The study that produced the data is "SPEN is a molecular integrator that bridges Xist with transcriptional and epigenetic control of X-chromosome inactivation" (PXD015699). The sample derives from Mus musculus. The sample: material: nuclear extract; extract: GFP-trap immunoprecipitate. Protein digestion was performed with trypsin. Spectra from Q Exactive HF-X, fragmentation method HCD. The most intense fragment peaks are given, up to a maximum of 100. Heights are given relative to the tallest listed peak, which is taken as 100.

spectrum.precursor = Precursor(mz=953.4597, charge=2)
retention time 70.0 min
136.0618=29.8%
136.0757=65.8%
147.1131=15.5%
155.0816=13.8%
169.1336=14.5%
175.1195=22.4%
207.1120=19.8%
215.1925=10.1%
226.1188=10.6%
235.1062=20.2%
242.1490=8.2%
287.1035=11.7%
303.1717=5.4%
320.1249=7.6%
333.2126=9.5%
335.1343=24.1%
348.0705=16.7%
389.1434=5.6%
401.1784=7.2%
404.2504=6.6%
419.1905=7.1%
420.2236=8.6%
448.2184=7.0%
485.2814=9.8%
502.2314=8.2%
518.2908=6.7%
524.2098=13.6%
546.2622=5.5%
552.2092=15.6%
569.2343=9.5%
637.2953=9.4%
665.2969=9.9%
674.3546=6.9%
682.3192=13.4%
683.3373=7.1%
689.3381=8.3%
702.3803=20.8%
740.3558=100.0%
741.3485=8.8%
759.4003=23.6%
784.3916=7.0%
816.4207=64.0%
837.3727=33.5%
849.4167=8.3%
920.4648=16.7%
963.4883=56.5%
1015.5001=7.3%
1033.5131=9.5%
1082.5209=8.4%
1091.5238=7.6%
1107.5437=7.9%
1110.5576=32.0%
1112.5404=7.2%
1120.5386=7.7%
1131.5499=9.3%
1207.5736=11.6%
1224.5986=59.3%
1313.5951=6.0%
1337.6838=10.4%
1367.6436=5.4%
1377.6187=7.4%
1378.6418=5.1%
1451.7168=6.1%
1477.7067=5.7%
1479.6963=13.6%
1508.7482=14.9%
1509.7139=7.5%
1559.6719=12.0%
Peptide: AYYGNINFFGGPSNASVK 99%
Theoretical neutral mass: 1904.9057 Da
Mass error: -0.5 ppm
Matched intensity: 50%
Bond coverage: 14 of 17
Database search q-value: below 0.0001
Protein: DNA polymerase epsilon subunit 2 (Pole2, O54956)
Protein positions: 253-270
Taxon: Mus musculus
Observed mass: 1904.905 Da
Order not fixed by the main ion series: A1-Y2, P12-S13, S16-V17
Identified fragments:
| m/z | ion |
|---|---|
| 136.08 | imm Y |
| 816.42 | y(9) |
| 1224.60 | y(12) |
| 963.49 | y(10) |
| 1110.56 | y(11) |
| 335.13 | int YGN |
| 759.40 | y(8) |
| 702.38 | y(7) |
| 235.11 | b(2) |
| 207.11 | a(2) |
| 552.21 | b(5)-NH3 |
| 147.11 | y(1) |
| 1508.75 | y(15) |
| 155.08 | int GP |
| 682.32 | b(6) |
| 1207.57 | y(12)-NH3 |
| 1337.68 | y(13) |
| 665.30 | b(6)-NH3 |
| 333.21 | y(3) |
| 569.23 | b(5) |
| 448.22 | int YGNI |
| 518.29 | y(5) |
| 404.25 | y(4) |
| 1451.72 | y(14) |